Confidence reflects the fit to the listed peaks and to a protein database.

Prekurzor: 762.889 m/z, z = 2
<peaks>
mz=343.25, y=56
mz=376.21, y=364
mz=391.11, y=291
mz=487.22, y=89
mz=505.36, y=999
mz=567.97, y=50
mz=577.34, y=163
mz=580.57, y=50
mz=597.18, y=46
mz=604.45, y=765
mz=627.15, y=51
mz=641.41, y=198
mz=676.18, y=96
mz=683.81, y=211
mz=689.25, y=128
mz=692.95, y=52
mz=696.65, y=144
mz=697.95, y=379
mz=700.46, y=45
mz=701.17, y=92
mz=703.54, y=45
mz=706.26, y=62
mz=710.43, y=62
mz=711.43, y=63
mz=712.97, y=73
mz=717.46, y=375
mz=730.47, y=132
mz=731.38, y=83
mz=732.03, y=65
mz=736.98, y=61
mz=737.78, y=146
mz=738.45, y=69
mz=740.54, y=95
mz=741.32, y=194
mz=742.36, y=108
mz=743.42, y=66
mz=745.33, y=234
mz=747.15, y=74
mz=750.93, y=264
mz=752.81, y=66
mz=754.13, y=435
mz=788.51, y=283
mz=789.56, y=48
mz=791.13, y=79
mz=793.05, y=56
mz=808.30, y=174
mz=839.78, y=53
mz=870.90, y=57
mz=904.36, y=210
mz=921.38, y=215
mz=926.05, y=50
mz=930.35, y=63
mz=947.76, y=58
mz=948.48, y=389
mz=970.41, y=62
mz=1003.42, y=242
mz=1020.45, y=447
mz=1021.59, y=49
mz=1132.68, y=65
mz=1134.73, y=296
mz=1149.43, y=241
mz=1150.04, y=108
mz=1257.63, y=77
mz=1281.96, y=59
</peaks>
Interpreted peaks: 376.21 [y(1)], 505.36 [y(2)], 604.45 [y(3)], 717.46 [y(4)], 788.51 [y(5)], 948.48 [y(6)], 1134.73 [y(7)], 567.97 [y(7)²⁺], 641.41 [y(8)²⁺], 391.11 [b(3)], 577.34 [b(4)], 808.30 [b(6)], 921.38 [b(7)], 1020.45 [b(8)], 1149.43 [b(9)], 487.22 [y(2)-H2O], 700.46 [y(4)-NH3], 904.36 [b(7)-NH3], 1003.42 [b(8)-NH3], 754.13 [prec-H2O²⁺], 789.56 [y(5) 13C], 1021.59 [b(8) 13C]
Proposed peptide: NEFWC[Carbamidomethyl]ALVEK[TMT6plex]
Match probability: 0.99
Calculated monoisotopic mass: 1523.7645 Da | Bonds covered: 8 of 9 | Order not shown by the fragments: N1-E2

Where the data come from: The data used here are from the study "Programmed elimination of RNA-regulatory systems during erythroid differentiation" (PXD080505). The study covers Homo sapiens and Mus musculus. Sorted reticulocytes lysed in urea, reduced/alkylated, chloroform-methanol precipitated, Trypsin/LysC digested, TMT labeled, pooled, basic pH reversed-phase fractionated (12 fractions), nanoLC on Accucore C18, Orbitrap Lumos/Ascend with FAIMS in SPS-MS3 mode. The sample: material: sorted blood reticulocytes; method: TMT multiplexed, SPS-MS3 with FAIMS; fraction: BPRP fraction 05. Digestion: trypsin. Fragment ions were generated by CID. Fragment tolerance: 0.5 m/z.